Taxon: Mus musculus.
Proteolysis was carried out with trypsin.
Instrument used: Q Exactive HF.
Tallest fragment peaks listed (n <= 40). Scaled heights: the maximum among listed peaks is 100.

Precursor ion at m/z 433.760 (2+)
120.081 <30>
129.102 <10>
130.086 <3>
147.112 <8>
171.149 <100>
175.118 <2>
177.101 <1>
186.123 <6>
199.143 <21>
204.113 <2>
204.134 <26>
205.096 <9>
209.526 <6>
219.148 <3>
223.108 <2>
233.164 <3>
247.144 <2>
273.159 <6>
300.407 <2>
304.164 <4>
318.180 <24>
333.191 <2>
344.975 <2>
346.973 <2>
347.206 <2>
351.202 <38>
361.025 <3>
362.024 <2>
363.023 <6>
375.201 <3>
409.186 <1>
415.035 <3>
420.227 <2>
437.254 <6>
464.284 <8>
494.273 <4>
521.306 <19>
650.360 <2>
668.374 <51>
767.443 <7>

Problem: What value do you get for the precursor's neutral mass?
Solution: The value is 865.505 Da, the product of (m/z − 1.00728) and 2.

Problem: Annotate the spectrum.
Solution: 120.081 imm. F; 129.102 y1-H2O; 130.086 y1-NH3; 147.112 y1; 171.149 a2; 177.101 FG-CO internal; 186.123 y2-H2O; 199.143 b2; 204.134 y2; 205.096 FG internal; 219.148 VF-CO internal; 247.144 VF internal; 304.164 VFG internal; 318.180 FGL internal; 333.191 y3-H2O; 351.202 y3; 375.201 GLFG internal; 464.284 y4; 521.306 y5; 668.374 y6; 767.443 y7

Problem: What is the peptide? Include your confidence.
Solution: VVFGLFGK
Confidence: high